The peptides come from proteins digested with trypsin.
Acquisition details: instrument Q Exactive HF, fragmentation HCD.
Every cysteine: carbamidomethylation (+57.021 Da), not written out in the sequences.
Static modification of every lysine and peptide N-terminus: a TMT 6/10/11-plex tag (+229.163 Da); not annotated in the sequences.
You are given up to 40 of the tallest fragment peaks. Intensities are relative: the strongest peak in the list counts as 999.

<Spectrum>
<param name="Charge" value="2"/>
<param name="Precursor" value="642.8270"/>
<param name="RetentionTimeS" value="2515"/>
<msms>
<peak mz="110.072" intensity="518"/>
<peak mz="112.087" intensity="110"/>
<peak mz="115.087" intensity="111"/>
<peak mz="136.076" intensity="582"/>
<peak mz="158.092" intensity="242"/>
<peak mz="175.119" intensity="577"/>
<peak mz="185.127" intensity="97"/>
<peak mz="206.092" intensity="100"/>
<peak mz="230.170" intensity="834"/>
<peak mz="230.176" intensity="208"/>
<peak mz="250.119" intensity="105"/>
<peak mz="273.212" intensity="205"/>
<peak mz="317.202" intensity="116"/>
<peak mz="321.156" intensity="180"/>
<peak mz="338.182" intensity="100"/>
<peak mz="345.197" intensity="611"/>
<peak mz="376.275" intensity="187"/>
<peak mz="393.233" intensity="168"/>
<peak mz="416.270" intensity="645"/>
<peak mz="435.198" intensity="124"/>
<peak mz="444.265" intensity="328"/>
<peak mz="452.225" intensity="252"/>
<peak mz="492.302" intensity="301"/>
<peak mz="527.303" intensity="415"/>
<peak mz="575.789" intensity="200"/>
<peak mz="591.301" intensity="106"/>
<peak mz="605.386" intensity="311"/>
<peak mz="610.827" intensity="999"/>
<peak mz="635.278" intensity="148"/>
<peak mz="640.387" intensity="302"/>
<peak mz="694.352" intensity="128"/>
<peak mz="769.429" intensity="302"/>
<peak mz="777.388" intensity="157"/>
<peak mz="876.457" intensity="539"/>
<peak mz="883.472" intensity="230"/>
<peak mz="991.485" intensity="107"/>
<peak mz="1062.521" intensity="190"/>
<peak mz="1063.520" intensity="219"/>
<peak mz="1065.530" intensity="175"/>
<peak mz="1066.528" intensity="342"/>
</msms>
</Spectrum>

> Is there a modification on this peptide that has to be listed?
Yep: oxidation on M3.

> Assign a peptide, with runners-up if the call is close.
DVM(+15.99)LENYR (secure, 99%)

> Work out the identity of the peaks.
610.827 precursor-CH4SO 2+; 230.170 cleaved tag; 416.270 a2; 345.197 b1; 136.076 imm Y; 175.119 y1; 876.457 y7-CH4SO; 527.303 b3-CH4SO; 444.265 b2; 640.387 b4-CH4SO; 769.429 b5-CH4SO; 452.225 y3; 158.092 y1-NH3; 883.472 b6-CH4SO; 321.156 y2-NH3; 777.388 y6-CH4SO; 694.352 y5; 435.198 y3-NH3; 317.202 a1; 112.087 imm R-NH3; 591.301 b3; 338.182 y2

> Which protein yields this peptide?
Zinc finger protein 610 (ZNF610, Q8N9Z0), residues 51 to 58 (not unique: other genes encoding it, 57).

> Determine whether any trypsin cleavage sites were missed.
Zero missed sites.

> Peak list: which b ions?
b1, b2 and b3.

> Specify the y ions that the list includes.
y1, y2, y3 and y5.